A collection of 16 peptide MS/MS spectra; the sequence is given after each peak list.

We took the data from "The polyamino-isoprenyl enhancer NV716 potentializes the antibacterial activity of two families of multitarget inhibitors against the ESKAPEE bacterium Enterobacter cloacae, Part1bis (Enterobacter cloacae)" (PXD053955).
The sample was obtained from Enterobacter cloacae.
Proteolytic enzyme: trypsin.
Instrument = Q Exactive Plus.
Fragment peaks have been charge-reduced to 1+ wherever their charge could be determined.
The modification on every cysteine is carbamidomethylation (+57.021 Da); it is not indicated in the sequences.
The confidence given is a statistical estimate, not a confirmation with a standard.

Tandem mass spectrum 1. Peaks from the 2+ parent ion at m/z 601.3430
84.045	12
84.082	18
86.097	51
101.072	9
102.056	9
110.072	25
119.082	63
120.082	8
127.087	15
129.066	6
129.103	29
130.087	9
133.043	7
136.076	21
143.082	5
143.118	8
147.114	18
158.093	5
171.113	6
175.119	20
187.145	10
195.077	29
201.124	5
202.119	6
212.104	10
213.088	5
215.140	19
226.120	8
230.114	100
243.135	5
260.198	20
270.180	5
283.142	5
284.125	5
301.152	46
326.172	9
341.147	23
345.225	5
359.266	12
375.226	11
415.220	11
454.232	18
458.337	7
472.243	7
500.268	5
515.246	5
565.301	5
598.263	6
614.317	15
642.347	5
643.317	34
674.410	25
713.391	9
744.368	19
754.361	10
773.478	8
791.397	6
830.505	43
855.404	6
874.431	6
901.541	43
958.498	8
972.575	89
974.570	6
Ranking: {"TQAAGVSEVVIK": "99%"}
PTMs: none
Precursor error: +0.0 ppm
Residues whose order the peaks leave open: T1-Q2, S7-E8
Peak annotations: {"y1": 147.114, "y2": 260.198, "y3": 359.266, "y4": 458.337, "y6": 674.410, "y7": 773.478, "y8": 830.505, "y9": 901.541, "y10": 972.575, "b2": 230.114, "b3": 301.152, "y1-H2O": 129.103, "y1-NH3": 130.087, "b2-H2O": 212.104, "b2-NH3": 213.088, "b3-H2O": 283.142, "b3-NH3": 284.125, "a2": 202.119, "int. AG": 129.066, "int. AA": 143.082, "int. VSEV": 415.220, "Imm-E-H2O": 84.045, "Imm-K-NH3": 84.082, "Imm-L/I": 86.097, "Imm-Q": 101.072, "Imm-E": 102.056}

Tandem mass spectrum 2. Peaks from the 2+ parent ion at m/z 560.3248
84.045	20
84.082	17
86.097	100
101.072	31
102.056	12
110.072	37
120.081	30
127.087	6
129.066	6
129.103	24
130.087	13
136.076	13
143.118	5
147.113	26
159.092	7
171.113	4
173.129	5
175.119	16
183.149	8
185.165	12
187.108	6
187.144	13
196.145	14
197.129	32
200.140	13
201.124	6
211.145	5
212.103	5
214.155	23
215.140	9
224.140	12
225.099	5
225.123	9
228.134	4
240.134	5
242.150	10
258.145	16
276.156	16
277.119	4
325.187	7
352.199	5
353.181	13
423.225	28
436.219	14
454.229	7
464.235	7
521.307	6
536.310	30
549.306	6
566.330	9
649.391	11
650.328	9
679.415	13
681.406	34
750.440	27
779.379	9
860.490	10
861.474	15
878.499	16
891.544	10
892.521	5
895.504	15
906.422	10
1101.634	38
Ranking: {"QLQTILFEK": "99%"}
PTMs: none
Precursor error: +1.3 ppm
Residues whose order the peaks leave open: Q1-L2
Peak annotations: {"y1": 147.113, "y2": 276.156, "y3": 423.225, "y4": 536.310, "y5": 649.391, "y6": 750.440, "y7": 878.499, "b2": 242.150, "y1-H2O": 129.103, "y1-NH3": 130.087, "y2-H2O": 258.145, "y7-H2O": 860.490, "y7-NH3": 861.474, "b2-H2O": 224.140, "b2-NH3": 225.123, "b3-H2O": 352.199, "b3-NH3": 353.181, "b4-NH3": 454.229, "b5-H2O": 566.330, "b6-H2O": 679.415, "a1": 101.072, "a2": 214.155, "int. TI-CO": 187.144, "int. TI-H2O": 197.129, "int. TI": 215.140, "int. FE": 277.119, "Imm-E-H2O": 84.045, "Imm-K-NH3": 84.082, "Imm-L/I": 86.097, "Imm-E": 102.056, "Imm-F": 120.081}

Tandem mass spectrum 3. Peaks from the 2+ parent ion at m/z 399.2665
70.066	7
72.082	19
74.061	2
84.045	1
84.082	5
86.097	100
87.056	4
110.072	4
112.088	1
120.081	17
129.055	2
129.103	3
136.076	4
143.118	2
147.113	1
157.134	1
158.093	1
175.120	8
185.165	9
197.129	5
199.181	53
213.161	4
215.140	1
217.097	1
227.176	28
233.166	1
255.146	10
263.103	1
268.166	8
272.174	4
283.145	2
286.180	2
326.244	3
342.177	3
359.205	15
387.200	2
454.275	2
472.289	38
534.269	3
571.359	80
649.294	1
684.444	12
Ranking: {"LLVLSPR": "99%"}
PTMs: none
Precursor error: +1.7 ppm
Residues whose order the peaks leave open: none
Peak annotations: {"y1": 175.120, "y2": 272.174, "y3": 359.205, "y4": 472.289, "y5": 571.359, "y5++": 286.180, "y6": 684.444, "b2": 227.176, "b3": 326.244, "y1-NH3": 158.093, "y2-NH3": 255.146, "y3-NH3": 342.177, "y4-H2O": 454.275, "a2": 199.181, "int. LV-CO": 185.165, "int. LV": 213.161, "Imm-P": 70.066, "Imm-V": 72.082, "Imm-L/I": 86.097, "Imm-R-NH3": 112.088}

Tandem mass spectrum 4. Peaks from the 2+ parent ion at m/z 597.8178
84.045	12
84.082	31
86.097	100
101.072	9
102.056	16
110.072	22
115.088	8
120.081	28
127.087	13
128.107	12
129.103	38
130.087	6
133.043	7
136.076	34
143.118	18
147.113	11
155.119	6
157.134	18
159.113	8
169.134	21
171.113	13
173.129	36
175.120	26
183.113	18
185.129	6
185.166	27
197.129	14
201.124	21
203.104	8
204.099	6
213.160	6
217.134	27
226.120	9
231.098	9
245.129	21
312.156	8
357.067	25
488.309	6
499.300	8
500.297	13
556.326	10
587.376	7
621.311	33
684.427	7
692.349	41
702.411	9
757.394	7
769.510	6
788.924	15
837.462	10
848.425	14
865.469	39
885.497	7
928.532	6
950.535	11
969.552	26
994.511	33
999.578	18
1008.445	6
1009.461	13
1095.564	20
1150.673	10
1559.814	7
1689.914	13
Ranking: {"VTEYDVELVK": "99%"}
PTMs: none
Precursor error: +2.6 ppm
Residues whose order the peaks leave open: E7-V9
Peak annotations: {"y1": 147.113, "y4": 488.309, "y5": 587.376, "y6": 702.411, "y7": 865.469, "y8": 994.511, "y9": 1095.564, "b2": 201.124, "y1-H2O": 129.103, "y1-NH3": 130.087, "b2-H2O": 183.113, "b3-H2O": 312.156, "a2": 173.129, "Imm-E-H2O": 84.045, "Imm-K-NH3": 84.082, "Imm-L/I": 86.097, "Imm-E": 102.056, "Imm-Y": 136.076}

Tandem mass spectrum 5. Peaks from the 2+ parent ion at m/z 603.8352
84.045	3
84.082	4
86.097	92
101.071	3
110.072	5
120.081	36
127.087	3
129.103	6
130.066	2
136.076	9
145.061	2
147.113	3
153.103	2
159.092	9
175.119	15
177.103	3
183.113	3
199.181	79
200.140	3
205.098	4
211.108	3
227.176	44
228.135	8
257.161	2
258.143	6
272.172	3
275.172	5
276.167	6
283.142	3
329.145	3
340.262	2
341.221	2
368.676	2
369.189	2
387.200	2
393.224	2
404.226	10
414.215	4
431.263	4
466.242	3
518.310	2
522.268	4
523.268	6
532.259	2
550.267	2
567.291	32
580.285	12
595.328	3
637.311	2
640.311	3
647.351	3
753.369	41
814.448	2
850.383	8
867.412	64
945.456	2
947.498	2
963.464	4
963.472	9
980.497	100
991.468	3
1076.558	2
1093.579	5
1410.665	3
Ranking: {"LILNWYQTR": "99%"}
PTMs: none
Precursor error: +0.1 ppm
Residues whose order the peaks leave open: none
Peak annotations: {"y1": 175.119, "y2": 276.167, "y3": 404.226, "y4": 567.291, "y5": 753.369, "y6": 867.412, "y7": 980.497, "y8": 1093.579, "b2": 227.176, "b3": 340.262, "y3-NH3": 387.200, "y4-NH3": 550.267, "y5-NH3++": 368.676, "y6-NH3": 850.383, "y7-NH3": 963.472, "y8-NH3": 1076.558, "a2": 199.181, "prec-NH3++": 595.328, "int. LN-CO": 200.140, "int. LN": 228.135, "int. ILN": 341.221, "int. LNW": 414.215, "Imm-Q-NH3": 84.045, "Imm-L/I": 86.097, "Imm-Q": 101.071, "Imm-Y": 136.076, "Imm-W": 159.092}

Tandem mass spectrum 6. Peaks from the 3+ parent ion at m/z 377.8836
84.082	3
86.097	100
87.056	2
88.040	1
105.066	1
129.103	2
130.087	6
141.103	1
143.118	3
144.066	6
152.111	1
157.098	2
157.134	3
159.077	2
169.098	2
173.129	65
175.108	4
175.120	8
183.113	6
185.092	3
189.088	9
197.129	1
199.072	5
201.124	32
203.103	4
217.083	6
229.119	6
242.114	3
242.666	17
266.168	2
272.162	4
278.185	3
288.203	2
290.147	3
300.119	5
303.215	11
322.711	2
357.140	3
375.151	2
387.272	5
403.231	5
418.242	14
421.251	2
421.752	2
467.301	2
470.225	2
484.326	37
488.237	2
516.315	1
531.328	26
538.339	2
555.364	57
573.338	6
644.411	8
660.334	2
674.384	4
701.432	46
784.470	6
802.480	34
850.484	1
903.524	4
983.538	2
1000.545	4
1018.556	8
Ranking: {"LDTTGLIDRK": "99%"}
PTMs: none
Precursor error: -0.5 ppm
Residues whose order the peaks leave open: R9-K10
Peak annotations: {"y2": 303.215, "y2++": 152.111, "y3": 418.242, "y4": 531.328, "y4++": 266.168, "y5": 644.411, "y5++": 322.711, "y6": 701.432, "y7": 802.480, "y8": 903.524, "y9": 1018.556, "b2": 229.119, "b5": 488.237, "y1-H2O": 129.103, "y1-NH3": 130.087, "y7-H2O": 784.470, "y9-H2O": 1000.545, "b5-H2O": 470.225, "a2": 201.124, "int. TG": 159.077, "int. TT-CO": 175.108, "int. TT-H2O": 185.092, "int. DT-CO": 189.088, "int. DT-H2O": 199.072, "int. TT": 203.103, "int. DT": 217.083, "int. TGL": 272.162, "int. DTTG": 375.151, "Imm-K-NH3": 84.082, "Imm-L/I": 86.097, "Imm-D": 88.040}

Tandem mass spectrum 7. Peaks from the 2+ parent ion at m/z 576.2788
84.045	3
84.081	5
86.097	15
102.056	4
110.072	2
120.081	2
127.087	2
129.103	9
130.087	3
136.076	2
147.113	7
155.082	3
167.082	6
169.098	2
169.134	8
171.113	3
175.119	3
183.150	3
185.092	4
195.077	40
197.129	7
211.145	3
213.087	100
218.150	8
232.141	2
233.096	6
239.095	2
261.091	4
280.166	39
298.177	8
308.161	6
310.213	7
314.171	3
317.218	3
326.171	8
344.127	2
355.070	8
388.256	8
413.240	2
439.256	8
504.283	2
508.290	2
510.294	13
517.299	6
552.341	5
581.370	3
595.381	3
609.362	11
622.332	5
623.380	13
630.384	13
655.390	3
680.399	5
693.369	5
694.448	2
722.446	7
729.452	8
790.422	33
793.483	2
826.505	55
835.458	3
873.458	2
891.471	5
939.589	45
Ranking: {"EMTPANYIGR": "90%"}
PTMs: none
Precursor error: -0.9 ppm
Residues whose order the peaks leave open: E1-M2, Y7-I8
Peak annotations: {"y1": 175.119, "y2": 232.141, "y4": 508.290, "y5": 622.332, "y6": 693.369, "y7": 790.422, "y8": 891.471, "b2": 261.091, "y8-H2O": 873.458, "b3-H2O": 344.127, "a1": 102.056, "a2": 233.096, "Imm-E-H2O": 84.045, "Imm-L/I": 86.097, "Imm-Y": 136.076}

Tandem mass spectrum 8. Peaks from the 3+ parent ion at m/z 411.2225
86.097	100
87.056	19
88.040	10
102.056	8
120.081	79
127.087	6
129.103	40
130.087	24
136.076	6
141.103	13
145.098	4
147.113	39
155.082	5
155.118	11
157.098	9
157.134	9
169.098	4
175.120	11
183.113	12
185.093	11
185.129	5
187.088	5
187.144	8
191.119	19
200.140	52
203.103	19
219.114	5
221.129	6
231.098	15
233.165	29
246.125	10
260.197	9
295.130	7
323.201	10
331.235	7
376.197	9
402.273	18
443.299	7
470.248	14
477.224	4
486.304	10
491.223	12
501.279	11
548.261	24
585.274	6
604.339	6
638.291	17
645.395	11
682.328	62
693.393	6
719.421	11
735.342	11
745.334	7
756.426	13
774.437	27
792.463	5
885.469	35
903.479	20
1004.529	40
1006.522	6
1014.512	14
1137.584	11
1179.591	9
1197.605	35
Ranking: {"NLTEEDKAAIK": "99%"}
PTMs: none
Precursor error: +0.1 ppm
Residues whose order the peaks leave open: N1-L2, D6-K7
Peak annotations: {"y1": 147.113, "y2": 260.197, "y3": 331.235, "y4": 402.273, "y6": 645.395, "y6++": 323.201, "y7": 774.437, "y8": 903.479, "y9": 1004.529, "y1-H2O": 129.103, "y1-NH3": 130.087, "y7-H2O": 756.426, "y8-H2O": 885.469, "a1": 87.056, "a2": 200.140, "Imm-L/I": 86.097, "Imm-D": 88.040, "Imm-E": 102.056}

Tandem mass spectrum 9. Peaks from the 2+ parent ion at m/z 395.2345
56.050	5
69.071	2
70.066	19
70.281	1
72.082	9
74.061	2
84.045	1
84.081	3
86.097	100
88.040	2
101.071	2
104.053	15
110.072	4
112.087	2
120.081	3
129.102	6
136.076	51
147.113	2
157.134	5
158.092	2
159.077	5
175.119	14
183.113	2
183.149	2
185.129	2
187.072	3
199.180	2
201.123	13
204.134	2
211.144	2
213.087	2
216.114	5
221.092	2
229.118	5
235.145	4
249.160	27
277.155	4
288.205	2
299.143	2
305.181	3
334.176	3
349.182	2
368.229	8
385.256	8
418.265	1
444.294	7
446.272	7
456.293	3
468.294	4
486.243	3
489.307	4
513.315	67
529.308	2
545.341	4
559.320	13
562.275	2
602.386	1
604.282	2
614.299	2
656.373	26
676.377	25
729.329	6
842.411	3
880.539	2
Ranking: {"LYGAPIR": "99%"}
PTMs: none
Precursor error: -0.0 ppm
Residues whose order the peaks leave open: none
Peak annotations: {"y1": 175.119, "y2": 288.205, "y3": 385.256, "y4": 456.293, "y5": 513.315, "y6": 676.377, "b2": 277.155, "b3": 334.176, "y1-NH3": 158.092, "y3-NH3": 368.229, "a2": 249.160, "int. PI-CO": 183.149, "int. PI": 211.144, "int. YG": 221.092, "Imm-P": 70.066, "Imm-L/I": 86.097, "Imm-R-NH3": 112.087, "Imm-Y": 136.076}

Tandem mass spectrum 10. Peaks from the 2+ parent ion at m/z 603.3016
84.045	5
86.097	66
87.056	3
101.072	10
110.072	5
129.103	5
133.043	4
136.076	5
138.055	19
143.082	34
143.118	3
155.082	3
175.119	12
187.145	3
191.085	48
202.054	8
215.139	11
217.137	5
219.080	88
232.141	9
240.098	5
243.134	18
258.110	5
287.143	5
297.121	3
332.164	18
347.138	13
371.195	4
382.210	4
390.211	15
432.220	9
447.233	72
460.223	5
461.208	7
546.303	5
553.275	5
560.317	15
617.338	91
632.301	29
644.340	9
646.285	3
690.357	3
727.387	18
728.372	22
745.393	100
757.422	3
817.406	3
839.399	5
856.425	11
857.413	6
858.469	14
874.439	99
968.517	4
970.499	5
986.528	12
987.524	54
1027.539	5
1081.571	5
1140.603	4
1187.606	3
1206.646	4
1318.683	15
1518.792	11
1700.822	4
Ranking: {"SMIEQGIGGTGR": "99%"}
PTMs: none
Precursor error: +1.3 ppm
Residues whose order the peaks leave open: S1-M2, G9-T10
Peak annotations: {"y1": 175.119, "y2": 232.141, "y4": 390.211, "y5": 447.233, "y6": 560.317, "y7": 617.338, "y8": 745.393, "y9": 874.439, "y10": 987.524, "b2": 219.080, "b3": 332.164, "b4": 461.208, "b6": 646.285, "y8-H2O": 727.387, "y8-NH3": 728.372, "y9-H2O": 856.425, "y9-NH3": 857.413, "y10-NH3": 970.499, "a2": 191.085, "int. IE-CO": 215.139, "int. EQ-H2O": 240.098, "int. IE": 243.134, "int. EQ": 258.110, "int. IEQ": 371.195, "Imm-E-H2O": 84.045, "Imm-L/I": 86.097, "Imm-Q": 101.072}

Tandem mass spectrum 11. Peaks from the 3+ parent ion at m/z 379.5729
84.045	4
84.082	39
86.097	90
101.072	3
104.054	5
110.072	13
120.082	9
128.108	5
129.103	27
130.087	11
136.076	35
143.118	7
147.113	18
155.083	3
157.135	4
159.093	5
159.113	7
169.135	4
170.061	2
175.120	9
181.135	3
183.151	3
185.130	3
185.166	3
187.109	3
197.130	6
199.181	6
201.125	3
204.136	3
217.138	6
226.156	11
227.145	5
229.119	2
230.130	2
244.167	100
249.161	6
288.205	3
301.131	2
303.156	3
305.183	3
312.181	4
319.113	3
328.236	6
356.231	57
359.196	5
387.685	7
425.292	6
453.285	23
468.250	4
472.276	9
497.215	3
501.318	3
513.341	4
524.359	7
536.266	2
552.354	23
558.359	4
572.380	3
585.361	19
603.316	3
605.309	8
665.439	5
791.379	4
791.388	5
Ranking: {"KAGVPVLIDPK": "99%"}
PTMs: none
Precursor error: +0.3 ppm
Residues whose order the peaks leave open: K1-V4
Peak annotations: {"y1": 147.113, "y2": 244.167, "y3": 359.196, "y4": 472.276, "y5": 585.361, "b4": 356.231, "b5": 453.285, "b5++": 227.145, "b6": 552.354, "b7": 665.439, "y1-H2O": 129.103, "y1-NH3": 130.087, "y2-H2O": 226.156, "a4": 328.236, "a5": 425.292, "a6": 524.359, "int. VP-CO": 169.135, "int. VP": 197.130, "int. ID-CO": 201.125, "int. ID": 229.119, "Imm-K-NH3": 84.082, "Imm-L/I": 86.097}

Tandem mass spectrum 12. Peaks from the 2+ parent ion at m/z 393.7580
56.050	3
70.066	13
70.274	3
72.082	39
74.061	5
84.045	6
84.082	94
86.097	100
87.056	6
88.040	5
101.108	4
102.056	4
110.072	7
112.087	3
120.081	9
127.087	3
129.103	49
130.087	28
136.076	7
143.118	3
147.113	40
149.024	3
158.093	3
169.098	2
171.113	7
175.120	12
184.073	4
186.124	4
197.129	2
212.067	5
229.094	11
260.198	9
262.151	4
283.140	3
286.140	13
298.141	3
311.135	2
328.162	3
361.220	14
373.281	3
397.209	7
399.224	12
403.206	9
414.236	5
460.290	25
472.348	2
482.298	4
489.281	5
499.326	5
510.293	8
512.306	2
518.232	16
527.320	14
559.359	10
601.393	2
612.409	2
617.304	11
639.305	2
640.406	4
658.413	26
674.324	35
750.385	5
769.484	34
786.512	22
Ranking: {"KGEVLIK": "99%"}
PTMs: none
Precursor error: +0.5 ppm
Residues whose order the peaks leave open: none
Peak annotations: {"y1": 147.113, "y2": 260.198, "y3": 373.281, "y4": 472.348, "y5": 601.393, "y6": 658.413, "b2": 186.124, "b4": 414.236, "b5": 527.320, "b6": 640.406, "y1-H2O": 129.103, "y1-NH3": 130.087, "b2-NH3": 169.098, "b3-NH3": 298.141, "b4-NH3": 397.209, "b5-NH3": 510.293, "a1": 101.108, "a5": 499.326, "a6": 612.409, "prec": 786.512, "int. GEV": 286.140, "int. GEVL": 399.224, "Imm-V": 72.082, "Imm-E-H2O": 84.045, "Imm-K-NH3": 84.082, "Imm-L/I": 86.097, "Imm-E": 102.056}

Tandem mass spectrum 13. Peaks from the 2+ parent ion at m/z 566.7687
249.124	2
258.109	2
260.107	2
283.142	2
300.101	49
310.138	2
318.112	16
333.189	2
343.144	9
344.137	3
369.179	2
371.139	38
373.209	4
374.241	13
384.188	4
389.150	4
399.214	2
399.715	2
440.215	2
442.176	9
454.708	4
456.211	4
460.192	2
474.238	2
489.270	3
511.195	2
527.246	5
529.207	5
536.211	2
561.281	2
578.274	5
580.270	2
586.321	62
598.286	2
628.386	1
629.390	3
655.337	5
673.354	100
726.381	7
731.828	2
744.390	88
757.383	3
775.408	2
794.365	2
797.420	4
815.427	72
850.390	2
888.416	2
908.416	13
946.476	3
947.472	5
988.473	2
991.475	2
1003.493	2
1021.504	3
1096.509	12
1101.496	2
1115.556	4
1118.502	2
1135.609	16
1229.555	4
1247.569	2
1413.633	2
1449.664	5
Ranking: {"EGMAASPDGVAK": "99%"}
PTMs: none
Precursor error: -0.2 ppm
Residues whose order the peaks leave open: G9-K12
Peak annotations: {"y4": 374.241, "y5": 489.270, "y6": 586.321, "y7": 673.354, "y8": 744.390, "y9": 815.427, "y10": 946.476, "y11": 1003.493, "b3": 318.112, "b4": 389.150, "b5": 460.192, "y7-H2O": 655.337, "y8-H2O": 726.381, "y9-H2O": 797.420, "y9-H2O++": 399.214, "b3-H2O": 300.101, "b4-H2O": 371.139, "b5-H2O": 442.176, "b6-H2O": 529.207, "int. GMA": 260.107, "int. PDGV": 369.179, "int. PDGVA": 440.215}

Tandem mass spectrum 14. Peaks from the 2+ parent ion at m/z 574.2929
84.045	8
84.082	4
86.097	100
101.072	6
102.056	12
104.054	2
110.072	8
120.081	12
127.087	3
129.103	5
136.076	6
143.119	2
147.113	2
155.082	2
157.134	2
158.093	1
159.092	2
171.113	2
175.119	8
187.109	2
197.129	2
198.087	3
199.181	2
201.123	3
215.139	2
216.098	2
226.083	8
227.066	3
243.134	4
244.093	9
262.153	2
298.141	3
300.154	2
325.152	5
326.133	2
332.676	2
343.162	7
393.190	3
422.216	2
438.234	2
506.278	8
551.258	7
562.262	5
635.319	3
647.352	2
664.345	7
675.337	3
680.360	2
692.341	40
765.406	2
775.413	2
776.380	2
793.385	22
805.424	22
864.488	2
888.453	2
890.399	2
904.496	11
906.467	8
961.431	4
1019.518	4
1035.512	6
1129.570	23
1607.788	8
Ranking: {"QDVLGELMSR": "99%"}
PTMs: none
Precursor error: +0.8 ppm
Residues whose order the peaks leave open: none
Peak annotations: {"y1": 175.119, "y2": 262.153, "y3": 393.190, "y4": 506.278, "y5": 635.319, "y6": 692.341, "y7": 805.424, "y8": 904.496, "y9": 1019.518, "b2": 244.093, "b3": 343.162, "y1-NH3": 158.093, "b2-H2O": 226.083, "b2-NH3": 227.066, "b3-H2O": 325.152, "b3-NH3": 326.133, "b4-H2O": 438.234, "a1": 101.072, "a2": 216.098, "int. LG-CO": 143.119, "int. LG": 171.113, "int. EL-CO": 215.139, "int. EL": 243.134, "int. LGE": 300.154, "Imm-E-H2O": 84.045, "Imm-L/I": 86.097, "Imm-E": 102.056, "Imm-M": 104.054}

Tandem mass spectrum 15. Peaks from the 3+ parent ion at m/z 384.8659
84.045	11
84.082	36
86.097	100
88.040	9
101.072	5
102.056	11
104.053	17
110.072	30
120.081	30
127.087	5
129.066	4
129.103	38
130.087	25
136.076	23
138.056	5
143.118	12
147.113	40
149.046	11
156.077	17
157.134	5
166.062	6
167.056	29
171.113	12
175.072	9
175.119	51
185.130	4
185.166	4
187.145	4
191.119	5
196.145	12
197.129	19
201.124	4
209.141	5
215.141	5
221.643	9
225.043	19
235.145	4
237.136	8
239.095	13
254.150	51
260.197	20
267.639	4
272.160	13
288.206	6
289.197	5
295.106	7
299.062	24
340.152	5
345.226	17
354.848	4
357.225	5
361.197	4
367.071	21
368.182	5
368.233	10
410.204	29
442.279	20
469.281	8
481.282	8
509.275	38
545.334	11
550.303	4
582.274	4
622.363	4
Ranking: {"MVHVDEPGIR": "99%"}
PTMs: none
Precursor error: +0.1 ppm
Residues whose order the peaks leave open: M1-H3, V4-D5
Peak annotations: {"y1": 175.119, "y2": 288.206, "y3": 345.226, "y4": 442.279, "y4++": 221.643, "b3": 368.182, "b5": 582.274, "Imm-E-H2O": 84.045, "Imm-L/I": 86.097, "Imm-D": 88.040, "Imm-E": 102.056, "Imm-M": 104.053, "Imm-H": 110.072}

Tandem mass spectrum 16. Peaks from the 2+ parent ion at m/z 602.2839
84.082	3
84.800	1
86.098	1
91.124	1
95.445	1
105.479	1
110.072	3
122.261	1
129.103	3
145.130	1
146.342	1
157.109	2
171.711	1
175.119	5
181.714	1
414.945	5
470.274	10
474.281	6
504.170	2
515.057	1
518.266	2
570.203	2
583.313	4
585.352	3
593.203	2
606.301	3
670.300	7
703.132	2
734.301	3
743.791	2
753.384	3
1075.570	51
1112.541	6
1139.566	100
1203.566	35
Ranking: {"M[+15.9949]M[+15.9949]RPGEPPTR": "90%"}
PTMs: oxidation on M1 and oxidation on M2
Precursor error: -0.3 ppm
Residues whose order the peaks leave open: M1-R3, P4-E6, P7-T9
Peak annotations: {"y1": 175.119, "y4": 470.274, "y7": 753.384, "b6": 734.301, "y1-H2O": 157.109, "b6-CH4SO": 670.300, "prec": 1203.566}